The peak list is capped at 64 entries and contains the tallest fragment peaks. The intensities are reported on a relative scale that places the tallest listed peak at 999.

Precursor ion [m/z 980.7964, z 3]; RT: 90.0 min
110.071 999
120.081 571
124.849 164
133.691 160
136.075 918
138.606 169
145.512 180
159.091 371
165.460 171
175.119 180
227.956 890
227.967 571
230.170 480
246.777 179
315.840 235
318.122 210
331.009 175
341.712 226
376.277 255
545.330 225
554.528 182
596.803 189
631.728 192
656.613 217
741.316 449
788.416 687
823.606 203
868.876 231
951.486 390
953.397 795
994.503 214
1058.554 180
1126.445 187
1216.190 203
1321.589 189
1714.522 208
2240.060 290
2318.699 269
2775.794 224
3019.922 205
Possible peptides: {"(+229.16)-AIMENYISALNSQWHPDC(+57.02)FVC(+57.02)R": 0.90}
Mods: a TMT 6/10/11-plex tag on the N-terminus, carbamidomethylation on C18 and carbamidomethylation on C21 | Calculated mass: 2939.3720 Da | Mass error: -1.6 ppm | Cleavages seen: 6 of 21
Assignments:
110.07: imm. H
120.08: imm. F
136.08: imm. Y
159.09: imm. W
175.12: y1
230.17: whole tag
318.12: y2-NH3
545.33: b3
741.32: y5
788.42: b5
951.49: b6
953.40: y7
994.50: b15^2+

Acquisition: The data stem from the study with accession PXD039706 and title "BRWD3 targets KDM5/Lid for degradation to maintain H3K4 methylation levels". The biological source of the sample is Drosophila melanogaster. Recorded for this sample: material: embryos; time: 18-24 h after egg laying; extract: anti-HA immunoprecipitation; mixed conditions: BRWD3-HA IP and Oregon-R control IP, 3 replicates each. The proteins were cleaved with trypsin. Fragmentation by HCD; spectra measured on Orbitrap Fusion.